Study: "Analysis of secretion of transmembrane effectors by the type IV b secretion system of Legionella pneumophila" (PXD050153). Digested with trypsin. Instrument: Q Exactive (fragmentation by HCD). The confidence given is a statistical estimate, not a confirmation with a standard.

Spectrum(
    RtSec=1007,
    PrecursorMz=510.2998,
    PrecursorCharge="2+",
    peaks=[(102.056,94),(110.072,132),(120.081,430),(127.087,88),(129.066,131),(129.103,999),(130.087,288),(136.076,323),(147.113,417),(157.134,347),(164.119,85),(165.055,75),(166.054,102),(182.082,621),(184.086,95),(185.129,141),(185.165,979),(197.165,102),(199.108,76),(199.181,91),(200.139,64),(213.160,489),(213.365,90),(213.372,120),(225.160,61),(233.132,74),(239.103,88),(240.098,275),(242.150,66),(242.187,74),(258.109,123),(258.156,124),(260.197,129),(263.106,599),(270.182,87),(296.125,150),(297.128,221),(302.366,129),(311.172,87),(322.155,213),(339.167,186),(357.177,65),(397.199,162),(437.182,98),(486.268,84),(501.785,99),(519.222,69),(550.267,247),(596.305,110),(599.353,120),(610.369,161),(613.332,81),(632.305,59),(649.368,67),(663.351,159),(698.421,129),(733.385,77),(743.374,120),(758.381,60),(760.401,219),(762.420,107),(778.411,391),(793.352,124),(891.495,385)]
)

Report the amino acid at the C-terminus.
Lysine [K].

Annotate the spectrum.
147.113 is y1, 260.197 is y2, 649.368 is y5, 778.411 is y6, 891.495 is y7, 242.187 is b2, 613.332 is b5, 760.401 is b6, 129.103 is y1-18, 130.087 is y1-17, 225.160 is b2-17, 596.305 is b5-17, 743.374 is b6-17, 501.785 is parent-17(2+), 519.222 is internal EQNF, 102.056 is immonium E, 120.081 is immonium F

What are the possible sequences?
  KLEQNFIK, probability 0.99

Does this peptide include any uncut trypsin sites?
Total missed: 1 (after K1).

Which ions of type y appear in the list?
y1, y2, y5, y6 and y7.

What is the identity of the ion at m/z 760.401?
Identity of m/z 760.401: b6 - the first 6 residues (KLEQNF), charge 1+.